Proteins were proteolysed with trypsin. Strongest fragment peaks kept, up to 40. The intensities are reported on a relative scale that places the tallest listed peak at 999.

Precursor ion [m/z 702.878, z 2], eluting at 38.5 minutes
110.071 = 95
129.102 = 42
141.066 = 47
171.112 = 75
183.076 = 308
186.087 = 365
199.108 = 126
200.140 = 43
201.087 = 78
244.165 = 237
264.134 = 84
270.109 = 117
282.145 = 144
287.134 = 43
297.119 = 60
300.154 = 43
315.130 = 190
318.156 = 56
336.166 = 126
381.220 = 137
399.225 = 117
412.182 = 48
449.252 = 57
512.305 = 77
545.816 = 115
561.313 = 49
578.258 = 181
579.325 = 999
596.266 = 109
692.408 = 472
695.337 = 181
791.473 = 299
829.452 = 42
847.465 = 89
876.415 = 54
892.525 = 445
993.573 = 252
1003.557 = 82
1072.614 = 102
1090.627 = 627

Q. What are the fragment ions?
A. y2 +PK 244.17, y3 +H 381.22, y5 +PT 579.33, y6 +I 692.41, y7 +V 791.47, y8 +T 892.53, y9 +T 993.57, y10 +P 1090.63, y10²⁺ 545.82, b2 +(ac)-SA 201.09, b3 +N 315.13, b4 +P 412.18, y1-H2O 129.10, y5-H2O 561.31, y10-H2O 1072.61, b2-H2O 183.08, b3-H2O 297.12, b6-H2O 596.27, b7-H2O 695.34, a3 287.13, internal PT-CO 171.11, internal AN 186.09, internal PT 199.11, internal PTT-H2O 282.15, internal PTT 300.15, internal PTH-H2O 318.16, internal PTH 336.17, internal PTTV 399.23, internal IPTH 449.25, internal PTTVI 512.31, imm H 110.07

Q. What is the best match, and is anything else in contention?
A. (ac)-SANPTTVIPTHPK [99%]

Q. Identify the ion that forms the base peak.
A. The peak at m/z 579.325 belongs to y5, i.e. the last 5 residues (PTHPK), charge 1+.